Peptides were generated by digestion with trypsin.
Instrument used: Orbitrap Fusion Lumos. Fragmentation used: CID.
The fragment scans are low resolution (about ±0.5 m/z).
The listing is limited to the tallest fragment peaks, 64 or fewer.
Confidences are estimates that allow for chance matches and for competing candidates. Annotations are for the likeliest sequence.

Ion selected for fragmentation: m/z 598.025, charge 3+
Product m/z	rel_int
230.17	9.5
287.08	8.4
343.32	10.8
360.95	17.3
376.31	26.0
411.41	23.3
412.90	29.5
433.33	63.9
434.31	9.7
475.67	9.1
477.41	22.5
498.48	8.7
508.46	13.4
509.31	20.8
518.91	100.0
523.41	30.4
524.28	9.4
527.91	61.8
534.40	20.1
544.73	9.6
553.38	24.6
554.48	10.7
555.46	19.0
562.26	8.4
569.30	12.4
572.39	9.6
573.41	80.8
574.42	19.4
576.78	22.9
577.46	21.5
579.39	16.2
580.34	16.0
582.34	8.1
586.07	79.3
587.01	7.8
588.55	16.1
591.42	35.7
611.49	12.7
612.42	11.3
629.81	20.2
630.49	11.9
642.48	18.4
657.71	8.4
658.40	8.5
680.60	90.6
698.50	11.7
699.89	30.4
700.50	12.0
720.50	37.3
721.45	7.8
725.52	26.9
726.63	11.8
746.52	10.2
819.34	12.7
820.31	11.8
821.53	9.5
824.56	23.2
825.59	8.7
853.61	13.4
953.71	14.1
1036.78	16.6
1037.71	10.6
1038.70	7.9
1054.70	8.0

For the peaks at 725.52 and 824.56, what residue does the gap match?
The step is 99.04; valine (V) has residue mass 99.07 and matches it.

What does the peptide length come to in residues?
Length: 13 residues.

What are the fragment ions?
y(1) 376.31
b(6)^2 412.90
y(2) 433.33
y(2) 13C 434.31
b(7)^2 477.41
b(8)-H2O^2 518.91
b(8)^2 527.91
y(3) 534.40
y(4)-H2O 573.41
y(4) 591.42
b(10)^2 629.81
b(11)^2 680.60
b(12)-H2O^2 699.89
y(5)-H2O 720.50
b(5) 725.52
b(5) 13C 726.63
b(6) 824.56
b(6) 13C 825.59
b(7) 953.71
b(8) 1054.70

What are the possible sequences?
(+229.16)-PVSVLVETFGTGK(+229.16)
Match probability: 99%

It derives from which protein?
S-adenosylmethionine synthase (metK, Q31KC6), residues 329 to 341; it is shared, with other genes numbering 1.